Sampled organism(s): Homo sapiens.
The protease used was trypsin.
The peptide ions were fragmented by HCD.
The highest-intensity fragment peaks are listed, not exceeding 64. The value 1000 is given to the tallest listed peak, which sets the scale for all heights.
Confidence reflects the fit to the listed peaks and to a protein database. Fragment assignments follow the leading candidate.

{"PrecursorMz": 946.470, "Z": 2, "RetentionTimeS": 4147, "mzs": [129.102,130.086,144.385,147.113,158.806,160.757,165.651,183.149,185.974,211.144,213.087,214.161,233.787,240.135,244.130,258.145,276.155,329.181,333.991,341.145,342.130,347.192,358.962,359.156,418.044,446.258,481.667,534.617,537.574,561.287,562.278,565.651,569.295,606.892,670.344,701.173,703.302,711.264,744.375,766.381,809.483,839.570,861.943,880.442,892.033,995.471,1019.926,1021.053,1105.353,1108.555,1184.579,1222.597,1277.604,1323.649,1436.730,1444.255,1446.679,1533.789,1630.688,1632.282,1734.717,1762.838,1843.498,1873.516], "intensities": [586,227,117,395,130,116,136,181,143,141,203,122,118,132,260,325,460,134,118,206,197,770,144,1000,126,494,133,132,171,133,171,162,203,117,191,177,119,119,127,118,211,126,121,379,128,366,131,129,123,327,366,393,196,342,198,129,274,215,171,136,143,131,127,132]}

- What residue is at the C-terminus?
  That is lysine (K).

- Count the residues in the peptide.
  Residues: 17.

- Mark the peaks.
  147.11 (y1) | 276.16 (y2) | 347.19 (y3) | 446.26 (y4) | 561.29 (y5) | 880.44 (y8) | 995.47 (y9) | 1108.56 (y10) | 1222.60 (y11) | 1323.65 (y12) | 1436.73 (y13) | 1533.79 (y14) | 244.13 (b2) | 359.16 (b3) | 569.30 (b5) | 670.34 (b6) | 1184.58 (b11) | 1446.68 (b13) | 129.10 (y1-H2O) | 130.09 (y1-NH3) | 258.15 (y2-H2O) | 329.18 (y3-H2O) | 341.15 (b3-H2O) | 342.13 (b3-NH3) | 766.38 (b7-H2O) | 183.15 (int(PL-CO)) | 211.14 (int(PL)) | 213.09 (int(DP))

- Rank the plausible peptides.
  KDDPLTNLN[+0.9840]TAFDVAEK
Match probability: 99%

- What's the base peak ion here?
  m/z 359.156 corresponds to b3, i.e. the first 3 residues (KDD), charge 1+.

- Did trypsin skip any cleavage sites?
  Total missed: 1 (after K1).

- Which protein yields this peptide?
  Alpha-actinin-1 (ACTN1, P12814), residues 198 to 214.

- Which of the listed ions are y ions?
  y1, y2, y3, y4, y5, y8, y9, y10, y11, y12, y13 and y14.